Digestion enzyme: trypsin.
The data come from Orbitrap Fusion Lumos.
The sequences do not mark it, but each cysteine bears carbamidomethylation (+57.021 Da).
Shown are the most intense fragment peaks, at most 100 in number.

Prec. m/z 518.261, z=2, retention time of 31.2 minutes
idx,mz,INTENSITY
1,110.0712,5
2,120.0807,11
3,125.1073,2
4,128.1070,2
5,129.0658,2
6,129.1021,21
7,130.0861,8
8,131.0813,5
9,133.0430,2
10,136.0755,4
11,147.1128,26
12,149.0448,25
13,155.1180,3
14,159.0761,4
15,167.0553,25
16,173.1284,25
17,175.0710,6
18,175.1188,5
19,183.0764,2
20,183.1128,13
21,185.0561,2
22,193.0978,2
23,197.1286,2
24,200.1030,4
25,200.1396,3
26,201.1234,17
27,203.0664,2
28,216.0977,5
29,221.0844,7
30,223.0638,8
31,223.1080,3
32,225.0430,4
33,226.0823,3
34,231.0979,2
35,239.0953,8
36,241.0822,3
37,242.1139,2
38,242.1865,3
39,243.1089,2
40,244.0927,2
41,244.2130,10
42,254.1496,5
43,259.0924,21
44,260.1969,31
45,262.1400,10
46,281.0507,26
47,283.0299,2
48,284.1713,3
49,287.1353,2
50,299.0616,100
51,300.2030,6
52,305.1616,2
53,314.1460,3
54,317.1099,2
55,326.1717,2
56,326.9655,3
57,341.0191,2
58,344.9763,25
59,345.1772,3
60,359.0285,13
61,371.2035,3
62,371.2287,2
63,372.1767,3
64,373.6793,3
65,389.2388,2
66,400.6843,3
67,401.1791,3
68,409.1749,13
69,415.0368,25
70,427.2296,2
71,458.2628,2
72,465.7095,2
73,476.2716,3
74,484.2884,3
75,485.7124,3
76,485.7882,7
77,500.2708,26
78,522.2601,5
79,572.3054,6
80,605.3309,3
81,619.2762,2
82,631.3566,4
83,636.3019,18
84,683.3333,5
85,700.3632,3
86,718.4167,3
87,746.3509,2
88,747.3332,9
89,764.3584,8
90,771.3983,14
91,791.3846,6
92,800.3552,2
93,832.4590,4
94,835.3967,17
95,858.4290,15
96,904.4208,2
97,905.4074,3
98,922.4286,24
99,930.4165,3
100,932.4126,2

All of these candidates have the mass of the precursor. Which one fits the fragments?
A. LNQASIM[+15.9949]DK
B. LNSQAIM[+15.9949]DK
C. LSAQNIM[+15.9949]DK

C, namely LSAQNIM[+15.9949]DK. A count of matched b and y ions gives 6 for A, 5 for B and 9 for C.

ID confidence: 99%
Peak labels: 147.1128 = y1; 262.1400 = y2; 409.1749 = y3; 522.2601 = y4; 636.3019 = y5; 764.3584 = y6; 835.3967 = y7; 922.4286 = y8; 201.1234 = b2; 129.1021 = y1-H2O; 130.0861 = y1-NH3; 345.1772 = y3-CH4SO; 458.2628 = y4-CH4SO; 572.3054 = y5-CH4SO; 619.2762 = y5-NH3; 700.3632 = y6-CH4SO; 746.3509 = y6-H2O; 747.3332 = y6-NH3; 373.6793 = y6-H2O++; 771.3983 = y7-CH4SO; 858.4290 = y8-CH4SO; 904.4208 = y8-H2O; 905.4074 = y8-NH3; 183.1128 = b2-H2O; 254.1496 = b3-H2O; 173.1284 = a2; 287.1353 = internal SAQ; 314.1460 = internal AQN; 401.1791 = internal SAQN; 427.2296 = internal AQNI